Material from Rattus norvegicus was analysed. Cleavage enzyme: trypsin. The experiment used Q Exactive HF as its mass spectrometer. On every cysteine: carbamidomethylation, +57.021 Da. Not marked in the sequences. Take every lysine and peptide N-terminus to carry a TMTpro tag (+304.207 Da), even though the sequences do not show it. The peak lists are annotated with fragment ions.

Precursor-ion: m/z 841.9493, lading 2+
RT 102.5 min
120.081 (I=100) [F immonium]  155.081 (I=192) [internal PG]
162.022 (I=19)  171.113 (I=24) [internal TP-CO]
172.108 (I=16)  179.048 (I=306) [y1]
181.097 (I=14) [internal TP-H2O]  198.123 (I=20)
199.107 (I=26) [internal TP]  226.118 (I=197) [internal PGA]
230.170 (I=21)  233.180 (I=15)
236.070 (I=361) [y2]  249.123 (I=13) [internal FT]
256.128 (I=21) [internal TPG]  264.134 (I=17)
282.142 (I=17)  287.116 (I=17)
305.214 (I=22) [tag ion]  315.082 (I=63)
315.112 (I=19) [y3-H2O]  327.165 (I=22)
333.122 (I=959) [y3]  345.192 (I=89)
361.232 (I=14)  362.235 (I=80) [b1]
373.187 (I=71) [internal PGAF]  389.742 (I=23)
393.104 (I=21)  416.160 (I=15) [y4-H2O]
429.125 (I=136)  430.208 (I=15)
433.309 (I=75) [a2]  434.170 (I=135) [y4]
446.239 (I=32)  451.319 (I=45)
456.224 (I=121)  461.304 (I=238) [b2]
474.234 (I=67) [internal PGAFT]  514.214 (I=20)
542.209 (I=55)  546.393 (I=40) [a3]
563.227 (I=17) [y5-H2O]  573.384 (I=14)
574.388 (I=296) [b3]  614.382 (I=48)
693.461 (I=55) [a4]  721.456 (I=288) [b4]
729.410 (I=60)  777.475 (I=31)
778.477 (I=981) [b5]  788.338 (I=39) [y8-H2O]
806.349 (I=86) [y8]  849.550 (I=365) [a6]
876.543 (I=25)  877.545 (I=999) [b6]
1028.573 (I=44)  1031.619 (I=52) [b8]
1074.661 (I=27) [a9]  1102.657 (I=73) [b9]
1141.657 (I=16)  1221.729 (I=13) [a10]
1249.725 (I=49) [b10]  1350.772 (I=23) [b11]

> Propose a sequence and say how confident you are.
GVLFGVPGAFTPGC
Estimated probability: 99%